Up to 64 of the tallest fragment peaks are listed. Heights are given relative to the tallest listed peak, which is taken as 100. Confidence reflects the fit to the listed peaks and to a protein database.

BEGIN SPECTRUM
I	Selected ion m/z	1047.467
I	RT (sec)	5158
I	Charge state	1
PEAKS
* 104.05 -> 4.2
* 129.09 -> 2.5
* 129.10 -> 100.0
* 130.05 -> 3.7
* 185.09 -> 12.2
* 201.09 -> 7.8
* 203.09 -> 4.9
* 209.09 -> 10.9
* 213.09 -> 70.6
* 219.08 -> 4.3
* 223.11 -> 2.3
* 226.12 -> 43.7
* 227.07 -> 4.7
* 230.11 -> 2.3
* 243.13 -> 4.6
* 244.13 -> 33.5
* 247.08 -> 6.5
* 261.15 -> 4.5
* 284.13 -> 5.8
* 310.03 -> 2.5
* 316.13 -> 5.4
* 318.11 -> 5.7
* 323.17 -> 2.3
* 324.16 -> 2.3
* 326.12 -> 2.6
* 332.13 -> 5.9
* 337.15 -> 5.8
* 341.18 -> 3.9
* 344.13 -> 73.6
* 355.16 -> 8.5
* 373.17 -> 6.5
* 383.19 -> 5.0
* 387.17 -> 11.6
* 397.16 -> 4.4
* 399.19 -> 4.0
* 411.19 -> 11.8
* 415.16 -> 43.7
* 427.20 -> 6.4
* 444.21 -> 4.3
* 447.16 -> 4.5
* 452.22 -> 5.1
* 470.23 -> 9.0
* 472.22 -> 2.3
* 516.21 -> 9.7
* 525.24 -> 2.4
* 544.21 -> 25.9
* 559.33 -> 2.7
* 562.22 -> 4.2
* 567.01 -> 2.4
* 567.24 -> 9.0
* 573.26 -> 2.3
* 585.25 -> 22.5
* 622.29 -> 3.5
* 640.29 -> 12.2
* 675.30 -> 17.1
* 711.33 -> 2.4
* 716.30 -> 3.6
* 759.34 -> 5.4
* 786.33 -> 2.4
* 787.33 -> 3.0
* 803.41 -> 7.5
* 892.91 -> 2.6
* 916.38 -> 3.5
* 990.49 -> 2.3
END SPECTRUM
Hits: {"(ac)-SDKPDMAEI": 0.90}
Modified residues: acetylation on the N-terminus | Calculated monoisotopic mass: 1046.4590 Da | Intensity explained: 15% | Bond coverage: 8 of 8 | Taxon: Homo sapiens | Neutral mass: 1046.460 Da
Fragment ions:
m/z 104.05: imm(M)
m/z 130.05: b1
m/z 243.13: y2-H2O
m/z 261.15: y2
m/z 373.17: b3
m/z 452.22: b4-H2O
m/z 470.23: b4
m/z 567.24: b5-H2O
m/z 585.25: b5
m/z 675.30: y6
m/z 716.30: b6
m/z 759.34: a7
m/z 787.33: b7
m/z 803.41: y7
m/z 916.38: b8

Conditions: The sample derives from Homo sapiens. Recorded for this sample: material: peripheral blood mononuclear cells; clinical group: acute myeloid leukemia; extract: HLA-bound peptides (immunoprecipitation). The experiment did not involve protease digestion of the sample. These are HCD spectra.